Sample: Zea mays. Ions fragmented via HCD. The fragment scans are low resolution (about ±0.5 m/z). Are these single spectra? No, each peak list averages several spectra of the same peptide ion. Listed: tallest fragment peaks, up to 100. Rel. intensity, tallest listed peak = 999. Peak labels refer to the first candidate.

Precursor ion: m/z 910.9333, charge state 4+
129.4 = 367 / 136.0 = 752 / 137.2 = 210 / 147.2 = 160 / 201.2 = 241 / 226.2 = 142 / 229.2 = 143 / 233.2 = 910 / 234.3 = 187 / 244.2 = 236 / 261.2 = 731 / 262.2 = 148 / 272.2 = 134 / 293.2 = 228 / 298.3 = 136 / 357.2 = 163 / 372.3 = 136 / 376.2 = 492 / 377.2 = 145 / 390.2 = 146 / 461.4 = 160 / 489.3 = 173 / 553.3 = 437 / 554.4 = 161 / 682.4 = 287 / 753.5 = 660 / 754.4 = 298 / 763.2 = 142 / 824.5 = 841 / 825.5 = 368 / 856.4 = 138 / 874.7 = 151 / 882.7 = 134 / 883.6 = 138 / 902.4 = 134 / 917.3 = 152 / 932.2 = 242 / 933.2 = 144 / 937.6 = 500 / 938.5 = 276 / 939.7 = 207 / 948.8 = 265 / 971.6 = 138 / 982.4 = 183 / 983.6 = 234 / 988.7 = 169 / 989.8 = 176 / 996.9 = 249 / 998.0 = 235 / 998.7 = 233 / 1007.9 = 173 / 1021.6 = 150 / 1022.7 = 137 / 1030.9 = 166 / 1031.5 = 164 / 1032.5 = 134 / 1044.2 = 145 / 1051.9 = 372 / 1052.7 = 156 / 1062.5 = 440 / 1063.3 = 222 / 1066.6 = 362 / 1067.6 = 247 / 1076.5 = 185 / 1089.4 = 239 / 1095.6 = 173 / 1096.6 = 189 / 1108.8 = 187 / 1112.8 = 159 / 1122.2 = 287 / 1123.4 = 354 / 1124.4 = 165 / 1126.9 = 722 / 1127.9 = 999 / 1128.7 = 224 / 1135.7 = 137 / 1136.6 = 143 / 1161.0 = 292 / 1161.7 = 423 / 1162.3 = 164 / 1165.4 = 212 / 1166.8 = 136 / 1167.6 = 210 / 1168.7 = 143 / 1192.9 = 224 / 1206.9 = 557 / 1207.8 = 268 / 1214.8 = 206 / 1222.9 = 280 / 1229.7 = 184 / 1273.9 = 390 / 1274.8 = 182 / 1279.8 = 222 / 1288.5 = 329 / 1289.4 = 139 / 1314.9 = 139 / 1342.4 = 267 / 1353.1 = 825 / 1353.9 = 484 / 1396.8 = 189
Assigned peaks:
y1	147.2
y3	390.2
y4	553.3
y5	682.4
y6	753.5
y7	824.5
y8	937.6
y9	1066.6
y10	1229.7
y16++	988.7
y18++	1123.4
y21++	1273.9
y22++	1342.4
y26+++	1051.9
b3	376.2
b4	489.3
b9	1095.6
b12	1396.8
b16++	948.8
b18++	1062.5
b19++	1126.9
b20++	1206.9
b21++	1288.5
b22++	1353.1
y3-H2O	372.3
a2	233.2
a4	461.4
y2-NH3 or b2-NH3	244.2
y2 or b2	261.2
y28+++ or b28+++	1127.9
Imm-Y	136.0
b3 iso1	377.2
y4 iso1	554.4
y6 iso1	754.4
y7 iso1	825.5
y8 iso1	938.5
y9 iso1	1067.6
Peptide: FLDILQDLHGEDIRETVQEC(+57.02)YELAAEYENK [99%]
Modifications: carbamidomethylation on C20 | Share of listed intensity explained: 55%